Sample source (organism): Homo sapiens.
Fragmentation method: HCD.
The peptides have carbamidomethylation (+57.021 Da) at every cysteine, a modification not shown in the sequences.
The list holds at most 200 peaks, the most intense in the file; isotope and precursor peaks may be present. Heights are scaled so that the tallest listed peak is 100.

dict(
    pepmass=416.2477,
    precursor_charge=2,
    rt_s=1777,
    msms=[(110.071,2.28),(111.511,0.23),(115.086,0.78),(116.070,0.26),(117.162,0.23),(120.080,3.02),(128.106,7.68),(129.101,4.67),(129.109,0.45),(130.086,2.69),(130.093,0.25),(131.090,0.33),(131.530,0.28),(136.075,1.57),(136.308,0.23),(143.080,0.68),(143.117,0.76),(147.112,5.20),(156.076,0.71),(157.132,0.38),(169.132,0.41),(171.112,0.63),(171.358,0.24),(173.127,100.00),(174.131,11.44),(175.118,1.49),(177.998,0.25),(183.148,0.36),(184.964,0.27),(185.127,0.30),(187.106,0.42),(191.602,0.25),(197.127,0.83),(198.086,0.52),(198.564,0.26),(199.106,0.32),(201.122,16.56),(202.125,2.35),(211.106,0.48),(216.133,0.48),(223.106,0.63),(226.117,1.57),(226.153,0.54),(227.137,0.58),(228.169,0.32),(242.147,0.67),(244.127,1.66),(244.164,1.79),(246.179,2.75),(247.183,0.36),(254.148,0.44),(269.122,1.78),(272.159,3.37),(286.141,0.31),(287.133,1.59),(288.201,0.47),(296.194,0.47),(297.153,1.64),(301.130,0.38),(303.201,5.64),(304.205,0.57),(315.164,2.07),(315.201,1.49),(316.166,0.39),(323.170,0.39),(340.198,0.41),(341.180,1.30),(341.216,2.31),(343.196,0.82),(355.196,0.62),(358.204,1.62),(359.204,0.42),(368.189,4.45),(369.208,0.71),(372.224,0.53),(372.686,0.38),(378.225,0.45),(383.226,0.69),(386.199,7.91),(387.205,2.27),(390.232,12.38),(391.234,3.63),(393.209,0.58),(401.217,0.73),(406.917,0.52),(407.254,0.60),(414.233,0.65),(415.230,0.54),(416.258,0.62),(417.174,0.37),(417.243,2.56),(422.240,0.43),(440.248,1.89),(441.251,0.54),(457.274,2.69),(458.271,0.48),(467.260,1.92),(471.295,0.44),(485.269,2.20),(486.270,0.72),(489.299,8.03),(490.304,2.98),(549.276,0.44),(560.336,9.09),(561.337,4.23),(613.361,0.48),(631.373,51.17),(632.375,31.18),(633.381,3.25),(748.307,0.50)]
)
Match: SIAAVSGVK
Conf.: near certain, 99%
Lower-ranked matches: none found
Formula: C36H66N10O12 | Monoisotopic mass: 830.4862 Da | Explained intensity: 80% | Bonds covered: 7 of 8 | Protein match: Kinesin-like protein KIF25 (KIF25, Q9UIL4) | Position in protein: 138-146 | Species: Homo sapiens | Precursor neutral mass: 830.481 Da
Marked peaks: a2+ 173.127 | y7+ 631.373 | y7+ isotope 632.375 | b2+ 201.122 | y4+ 390.232 | a2+ isotope 174.131 | y6+ 560.336 | y5+ 489.299 | y3+ 303.201 | y1+ 147.112 | y1-H2O+ 129.101 | y6+ isotope 561.337 | y4+ isotope 391.234 | b3+ 272.159 | y7+ 2nd isotope 633.381 | y5+ isotope 490.304 | y2+ 246.179 | y1-NH3+ 130.086 | b2+ isotope 202.125 | int AVSG 315.164 | a3+ 244.164 | int VSG 244.127 | int VSG-H2O 226.117 | a4+ 315.201 | b4+ 343.196 | int AA-CO 115.086 | int AV-CO 143.117 | int AA 143.080 | int AAV 242.147 | int AV 171.112 | y3+ isotope 304.205 | y4-H2O+ 372.224 | y7-H2O+ 613.361 | b3-H2O+ 254.148 | y4-NH3++ 187.106 | int AVSG isotope 316.166 | int IA-CO 157.132 | y2+ isotope 247.183 | y1-NH3+ isotope 131.090 | y2-H2O+ 228.169 | int IA 185.127